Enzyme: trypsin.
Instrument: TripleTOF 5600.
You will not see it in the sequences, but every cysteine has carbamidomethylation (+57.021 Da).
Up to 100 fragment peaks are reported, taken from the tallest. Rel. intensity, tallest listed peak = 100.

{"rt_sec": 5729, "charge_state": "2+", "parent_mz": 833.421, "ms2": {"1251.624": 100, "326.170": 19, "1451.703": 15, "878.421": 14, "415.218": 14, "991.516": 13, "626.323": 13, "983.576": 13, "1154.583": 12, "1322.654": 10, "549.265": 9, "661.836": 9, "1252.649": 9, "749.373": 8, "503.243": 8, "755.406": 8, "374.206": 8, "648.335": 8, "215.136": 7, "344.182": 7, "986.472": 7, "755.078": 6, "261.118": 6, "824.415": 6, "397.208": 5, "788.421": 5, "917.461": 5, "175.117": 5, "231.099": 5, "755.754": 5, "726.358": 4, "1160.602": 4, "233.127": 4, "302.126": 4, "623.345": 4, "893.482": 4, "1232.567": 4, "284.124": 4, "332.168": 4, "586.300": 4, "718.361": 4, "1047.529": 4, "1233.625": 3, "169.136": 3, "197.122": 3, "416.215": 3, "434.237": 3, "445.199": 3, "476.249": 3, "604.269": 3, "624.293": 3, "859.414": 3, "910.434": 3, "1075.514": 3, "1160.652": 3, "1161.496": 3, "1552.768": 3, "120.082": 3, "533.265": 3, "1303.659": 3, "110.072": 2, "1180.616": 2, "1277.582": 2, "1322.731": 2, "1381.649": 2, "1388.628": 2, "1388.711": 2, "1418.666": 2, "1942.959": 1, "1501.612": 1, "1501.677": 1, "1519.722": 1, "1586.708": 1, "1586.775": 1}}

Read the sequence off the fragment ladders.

The precursor, m/z 833.421 with charge state 2+, has neutral mass 1664.827 Da.

y ions read from the C-terminal end; the starting point is water plus a proton (19.018):
y(n) 434.237: +415.219 = a gap that this step does not resolve
y(n) 549.265: +115.028 = D
y(n) 648.335: +99.070 = V
y(n) 749.373: +101.038 = T
y(n) 878.421: +129.048 = E
y(n) 991.516: +113.095 = L/I
y(n) 1154.583: +163.067 = Y
y(n) 1251.624: +97.041 = P
y(n) 1322.654: +71.030 = A
y(n) 1451.703: +129.049 = E
y(n) 1552.768: +101.065 = T
Gap between the last y ion and the whole peptide (MH+): 113.07 = L/I

The b series goes from the N-terminus, and its starting value is a proton (1.007):
b2 215.136: +214.129 = a mass that would fit L/I + T
b3 344.182: +129.046 = E
b4 415.218: +71.036 = A
b(n) 788.421: +373.203 = a gap that this step does not resolve
b(n) 917.461: +129.040 = E
b(n) 1418.666: +501.205 = a gap that this step does not resolve
b(n) 1519.722: +101.056 = T
From the last b ion to the whole peptide (MH+, less water): 128.10 = K

Joining the ladders at b 1418.666 and y 434.237: 186.06 = W

Peptide match LTEAPYLETVDWTK; calc. mass 1664.830 Da. The ladders do not distinguish L from I.

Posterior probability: 0.99
Fragment annotation: y(10) 1251.624, b(3)-18 326.170, y(12) 1451.703, y(7) 878.421, b(4) 415.218, y(8) 991.516, y(10)^2 626.323, y(9) 1154.583, y(11) 1322.654, y(4) 549.265, y(11)^2 661.836, y(6) 749.373, PYL internal 374.206, y(5) 648.335, b(2) 215.136, b(3) 344.182, precursor-18^2 824.415, b(4)-18 397.208, b(7) 788.421, b(8) 917.461, TE internal 231.099, y(12)^2 726.358, y(10)-18 1233.625, y(3) 434.237, y(13) 1552.768, b(12) 1418.666, b(13) 1519.722